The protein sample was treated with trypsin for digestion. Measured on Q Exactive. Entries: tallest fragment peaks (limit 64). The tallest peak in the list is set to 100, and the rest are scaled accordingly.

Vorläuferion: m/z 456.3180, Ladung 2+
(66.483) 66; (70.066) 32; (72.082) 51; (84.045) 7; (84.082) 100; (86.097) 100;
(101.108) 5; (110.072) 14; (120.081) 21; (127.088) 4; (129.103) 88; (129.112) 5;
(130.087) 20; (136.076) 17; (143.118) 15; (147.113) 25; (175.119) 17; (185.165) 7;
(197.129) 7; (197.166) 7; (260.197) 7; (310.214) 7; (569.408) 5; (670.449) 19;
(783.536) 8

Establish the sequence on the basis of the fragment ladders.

Charge 2+ and m/z 456.3180 put the neutral mass of the precursor at 910.621 Da.

Beginning at water plus a proton (19.018), read the y ions from the C-terminus:
y1 147.113: +128.095 = K
y2 260.197: +113.084 = L/I
y? 569.408: +309.211 = a gap (residues unknown)
y? 670.449: +101.041 = T
y? 783.536: +113.087 = L/I
Difference between MH+ and the last y ion: 128.09 = K

The steps fix KLT[309.211 Da]LK, where a mass stands for residues that they leave open. Each L may be isoleucine.

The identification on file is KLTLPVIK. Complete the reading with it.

The gap of 309.211 is LPV, calculated 309.205.
Peptide mass: 910.622 Da (calculated).

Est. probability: 99%
Annotation: 70.066 = immonium P; 72.082 = immonium V; 84.082 = immonium K-NH3; 86.097 = immonium L/I; 101.108 = a1; 129.103 = y1-H2O; 130.087 = y1-NH3; 147.113 = y1; 197.129 = int(PV); 260.197 = y2; 310.214 = int(LPV); 569.408 = y5; 670.449 = y6; 783.536 = y7